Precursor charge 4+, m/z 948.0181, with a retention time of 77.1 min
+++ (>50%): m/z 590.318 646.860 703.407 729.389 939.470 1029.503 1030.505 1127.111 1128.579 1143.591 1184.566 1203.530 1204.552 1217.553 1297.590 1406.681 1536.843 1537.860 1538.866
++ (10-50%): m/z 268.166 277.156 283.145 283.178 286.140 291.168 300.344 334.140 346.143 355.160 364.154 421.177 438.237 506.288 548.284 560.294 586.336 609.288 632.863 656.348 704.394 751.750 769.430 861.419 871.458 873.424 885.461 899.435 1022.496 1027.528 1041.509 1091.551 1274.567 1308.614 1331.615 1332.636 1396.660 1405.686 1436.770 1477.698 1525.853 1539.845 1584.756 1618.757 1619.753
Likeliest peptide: FSEIPQRLHALLMPPEPIIINHVISVDPNDQKK
Posterior probability: 90%
Molecular formula: C172H278N46O48S
Explained intensity: 26%
Bond coverage: 8 of 32
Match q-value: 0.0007
Source protein: SWI/SNF-related matrix-associated actin-dependent regulator of chromatin subfamily D member 1 (Smarcd1, Q61466)
Taxon: Mus musculus
Precursor neutral mass: 3788.043 Da
Fragment matches:
346.143	b3-H2O
364.154	b3
590.318	b10²⁺
646.860	b11²⁺
703.407	b12²⁺
729.389	y6
751.750	y20³⁺
1030.505	y9
1091.551	b9-NH3
1127.111	y20²⁺
1143.591	y10
1536.843	b13

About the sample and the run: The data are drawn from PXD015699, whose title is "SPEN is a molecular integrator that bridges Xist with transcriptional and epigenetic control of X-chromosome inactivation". Species sampled: Mus musculus. The protein sample was treated with trypsin for digestion. Spectra were acquired by HCD fragmentation; the instrument was Q Exactive HF-X.